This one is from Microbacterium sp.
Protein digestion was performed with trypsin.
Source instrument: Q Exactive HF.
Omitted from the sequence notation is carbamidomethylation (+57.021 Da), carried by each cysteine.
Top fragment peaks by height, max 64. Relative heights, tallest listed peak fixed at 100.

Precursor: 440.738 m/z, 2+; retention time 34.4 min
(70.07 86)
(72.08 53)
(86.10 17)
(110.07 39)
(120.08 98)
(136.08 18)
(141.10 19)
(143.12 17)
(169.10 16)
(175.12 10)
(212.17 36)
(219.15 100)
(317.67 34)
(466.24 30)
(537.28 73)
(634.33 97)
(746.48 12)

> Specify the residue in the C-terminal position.
R, that is, arginine.

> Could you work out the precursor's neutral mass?
879.461 Da, found by subtracting 1.00728 from the m/z and multiplying the difference by 2.

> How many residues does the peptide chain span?
The peptide is 7 residues long.

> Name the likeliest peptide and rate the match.
FVPAYQR
Match probability: 0.98

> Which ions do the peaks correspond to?
* 70.07 = imm(P)
* 72.08 = imm(V)
* 120.08 = imm(F)
* 136.08 = imm(Y)
* 141.10 = int PA-CO
* 169.10 = int PA
* 175.12 = y1
* 219.15 = a2
* 317.67 = y5++
* 466.24 = y3
* 537.28 = y4
* 634.33 = y5

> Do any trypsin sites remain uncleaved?
No missed cleavages.

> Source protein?
AI-2E family transporter (F6W70_08980, A0AAD4A075, Microbacterium maritypicum), residues 212 to 218; the same sequence is also encoded elsewhere (other genes: 2).

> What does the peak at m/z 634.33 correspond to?
The identity of the m/z 634.33 peak is y5: the last 5 residues (PAYQR), charge 1+.

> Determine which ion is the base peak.
The peak at m/z 219.15 is assigned to a2, which represents the first 2 residues (FV), charge 1+, minus CO.